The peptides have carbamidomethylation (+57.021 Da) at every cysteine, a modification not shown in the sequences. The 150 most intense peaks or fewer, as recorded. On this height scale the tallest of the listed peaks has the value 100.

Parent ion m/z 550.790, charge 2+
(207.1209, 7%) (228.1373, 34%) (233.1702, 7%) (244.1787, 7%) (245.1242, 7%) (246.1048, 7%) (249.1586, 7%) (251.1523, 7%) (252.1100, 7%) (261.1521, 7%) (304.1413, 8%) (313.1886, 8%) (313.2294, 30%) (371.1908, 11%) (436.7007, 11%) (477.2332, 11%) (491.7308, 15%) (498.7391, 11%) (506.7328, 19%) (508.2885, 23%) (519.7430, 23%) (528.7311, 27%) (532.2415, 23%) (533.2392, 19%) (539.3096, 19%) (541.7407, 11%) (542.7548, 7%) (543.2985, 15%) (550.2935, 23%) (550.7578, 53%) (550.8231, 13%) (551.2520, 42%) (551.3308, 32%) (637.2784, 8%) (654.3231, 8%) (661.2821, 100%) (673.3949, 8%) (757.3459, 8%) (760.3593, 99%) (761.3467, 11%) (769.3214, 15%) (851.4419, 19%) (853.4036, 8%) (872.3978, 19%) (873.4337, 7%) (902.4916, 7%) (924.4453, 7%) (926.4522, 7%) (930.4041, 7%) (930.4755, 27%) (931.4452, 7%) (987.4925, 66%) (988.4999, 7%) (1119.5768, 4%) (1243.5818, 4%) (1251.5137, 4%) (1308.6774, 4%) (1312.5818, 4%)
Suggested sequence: LGGLVENNER (very high)
Formula: C45H77N15O17; Monoisotopic mass: 1099.5622 Da; Bond coverage: 7 of 9; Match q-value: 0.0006; Stretches of unproven order: N7-E9
Peak assignments: 228.1373 -> b(3), 532.2415 -> y(4), 661.2821 -> y(5), 760.3593 -> y(6), 873.4337 -> y(7), 926.4522 -> b(9), 930.4755 -> y(8), 987.4925 -> y(9), 988.4999 -> y(9) iso1

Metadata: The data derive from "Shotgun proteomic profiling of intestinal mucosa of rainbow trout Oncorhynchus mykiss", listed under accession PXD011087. The sample was prepared from Oncorhynchus mykiss. Digestion enzyme: trypsin. Instrument | TripleTOF 5600.